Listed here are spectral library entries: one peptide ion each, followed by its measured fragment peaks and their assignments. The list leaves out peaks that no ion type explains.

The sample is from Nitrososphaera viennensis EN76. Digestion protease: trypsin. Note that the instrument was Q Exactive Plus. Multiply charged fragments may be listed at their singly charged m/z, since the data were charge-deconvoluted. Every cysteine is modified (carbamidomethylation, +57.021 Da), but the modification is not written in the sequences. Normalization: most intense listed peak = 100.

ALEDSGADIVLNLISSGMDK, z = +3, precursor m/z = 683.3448
147.11,8 "y1";
157.13,51 "a2";
185.13,30 "b2";
228.14,21 "int LN";
262.14,12 "y2";
450.20,10 "y4";
537.23,46 "y5";
624.26,73 "y6";
737.35,100 "y7";
759.31,46 "b8";
850.44,24 "y8";
872.40,39 "b9";
964.47,55 "y9";
971.46,21 "b10";
1077.56,36 "y10"
Reliability: 0.99